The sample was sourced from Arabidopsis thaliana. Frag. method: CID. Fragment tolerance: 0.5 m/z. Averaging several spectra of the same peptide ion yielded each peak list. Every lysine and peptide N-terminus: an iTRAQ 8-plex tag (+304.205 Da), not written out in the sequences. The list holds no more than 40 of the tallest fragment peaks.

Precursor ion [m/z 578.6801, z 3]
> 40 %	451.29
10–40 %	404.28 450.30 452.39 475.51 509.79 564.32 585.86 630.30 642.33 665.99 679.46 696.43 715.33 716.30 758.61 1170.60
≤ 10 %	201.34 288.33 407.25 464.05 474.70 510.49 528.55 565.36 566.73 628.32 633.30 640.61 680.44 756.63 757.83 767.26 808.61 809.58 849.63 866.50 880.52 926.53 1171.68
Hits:
1) VAPGSPLEDIK, probability 0.99
PTMs: only the fixed ones | Matched intensity: 72% | Stretches of unproven order: P3-S5
Assigned peaks:
* 451.29 = y1
* 475.51 = b2
* 642.33 = b10(2+)
* 404.28 = b1
* 716.30 = b5
* 1170.60 = b9
* 585.86 = b9(2+)
* 630.30 = y9(2+)
* 509.79 = y6(2+)
* 679.46 = y3
* 564.32 = y2
* 665.99 = y10(2+)
* 452.39 = y1 isotope
* 808.61 = y4
* 528.55 = b8(2+)
* 633.30 = b10-H2O(2+)
* 565.36 = y2 isotope
* 926.53 = b7
* 1171.68 = b9 isotope
* 407.25 = b6(2+)
* 680.44 = y3 isotope
* 464.05 = b7(2+)